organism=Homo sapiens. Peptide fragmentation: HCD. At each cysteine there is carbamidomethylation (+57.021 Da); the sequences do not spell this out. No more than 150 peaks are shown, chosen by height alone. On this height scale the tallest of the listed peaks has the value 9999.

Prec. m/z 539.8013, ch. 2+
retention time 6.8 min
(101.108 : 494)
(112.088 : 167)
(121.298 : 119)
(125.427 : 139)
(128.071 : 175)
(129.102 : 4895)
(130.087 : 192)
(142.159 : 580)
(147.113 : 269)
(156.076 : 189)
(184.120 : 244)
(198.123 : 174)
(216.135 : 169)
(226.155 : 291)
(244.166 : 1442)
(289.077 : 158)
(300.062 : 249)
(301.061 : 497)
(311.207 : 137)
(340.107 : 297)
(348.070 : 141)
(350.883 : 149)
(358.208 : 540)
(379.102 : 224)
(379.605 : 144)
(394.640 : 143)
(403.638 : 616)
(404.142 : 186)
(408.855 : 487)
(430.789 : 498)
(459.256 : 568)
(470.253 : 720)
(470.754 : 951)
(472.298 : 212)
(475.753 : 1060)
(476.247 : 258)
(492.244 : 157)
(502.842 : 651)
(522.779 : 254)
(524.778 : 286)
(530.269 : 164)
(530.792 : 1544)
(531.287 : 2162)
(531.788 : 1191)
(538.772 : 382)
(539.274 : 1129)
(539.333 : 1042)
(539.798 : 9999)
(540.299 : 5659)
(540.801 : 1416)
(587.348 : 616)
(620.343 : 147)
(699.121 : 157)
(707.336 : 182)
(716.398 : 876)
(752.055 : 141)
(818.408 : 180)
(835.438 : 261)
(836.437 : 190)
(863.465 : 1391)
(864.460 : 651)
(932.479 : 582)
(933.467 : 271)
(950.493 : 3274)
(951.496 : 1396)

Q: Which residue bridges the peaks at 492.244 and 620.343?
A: It works out to 128.099, which fits lysine (K) (residue mass 128.095).

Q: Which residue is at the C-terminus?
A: K, that is, lysine.

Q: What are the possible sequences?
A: KSFEKTNPK
Probability: 99%

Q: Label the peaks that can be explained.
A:
147.113	y1
244.166	y2
358.208	y3
459.256	y4
587.348	y5
716.398	y6
863.465	y7
950.493	y8
475.753	y8²⁺
216.135	b2
492.244	b4
620.343	b5
835.438	b7
932.479	b8
129.102	y1-H2O
130.087	y1-NH3
226.155	y2-H2O
933.467	y8-NH3
198.123	b2-H2O
818.408	b7-NH3
101.108	a1
530.792	prec-H2O²⁺
531.287	prec-NH3²⁺
539.798	prec²⁺
531.788	prec-NH3²⁺ 13C
540.299	prec²⁺ 13C
540.801	prec²⁺ 13C2
836.437	b7 13C
951.496	y8 13C

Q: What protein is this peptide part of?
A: FMR1-interacting protein NUFIP1 (NUFIP1, Q9UHK0), residues 425 to 433.

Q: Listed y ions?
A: y1, y2, y3, y4, y5, y6, y7 and y8.

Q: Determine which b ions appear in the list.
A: b2, b4, b5, b7 and b8.

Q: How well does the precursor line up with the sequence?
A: The mass error is +5.7 ppm, as the calculated m/z is 539.7982.